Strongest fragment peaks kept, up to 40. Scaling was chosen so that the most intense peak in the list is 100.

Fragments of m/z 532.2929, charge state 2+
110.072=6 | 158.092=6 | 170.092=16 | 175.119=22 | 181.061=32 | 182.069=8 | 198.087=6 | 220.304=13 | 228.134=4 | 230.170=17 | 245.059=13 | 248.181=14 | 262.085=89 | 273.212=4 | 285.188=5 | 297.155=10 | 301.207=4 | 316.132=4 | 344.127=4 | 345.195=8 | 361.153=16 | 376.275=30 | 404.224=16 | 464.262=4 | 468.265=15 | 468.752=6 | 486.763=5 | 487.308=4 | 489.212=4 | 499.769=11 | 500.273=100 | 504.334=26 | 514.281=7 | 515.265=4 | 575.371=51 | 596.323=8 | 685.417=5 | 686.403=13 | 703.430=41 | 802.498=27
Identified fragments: 376.275 y1; 504.334 y2; 575.371 y3; 703.430 y4; 802.498 y5; 262.085 b2; 361.153 b3; 489.212 b4; 487.308 y2-NH3; 685.417 y4-H2O; 686.403 y4-NH3; 198.087 b2-CH4SO; 245.059 b2-NH3; 297.155 b3-CH4SO; 344.127 b3-NH3; 228.134 internal-VQ; 230.170 intact tag
Potential peptides:
#1 NM(ox)VQAQK(tmt), 99%
Monoisotopic mass: 1062.5695 Da | Precursor error: +1.7 ppm | Cleavages seen: 5 of 6 | Protein match: Adenylate kinase (adk, A0A6P1ZIH6) | Residues the ladder does not order: N1-M2

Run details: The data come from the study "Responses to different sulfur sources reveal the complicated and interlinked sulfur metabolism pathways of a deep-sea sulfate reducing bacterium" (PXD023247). The sample under study is from Oceanidesulfovibrio marinus. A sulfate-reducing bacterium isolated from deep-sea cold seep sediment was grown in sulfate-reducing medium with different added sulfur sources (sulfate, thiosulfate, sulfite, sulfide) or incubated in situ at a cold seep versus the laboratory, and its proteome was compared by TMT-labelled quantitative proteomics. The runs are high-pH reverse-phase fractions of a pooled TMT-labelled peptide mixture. Experimental condition: run type: fraction series; strain: CS1; material: cells. The protease used was trypsin. MS instrument: Q Exactive Plus | fragmentation: HCD.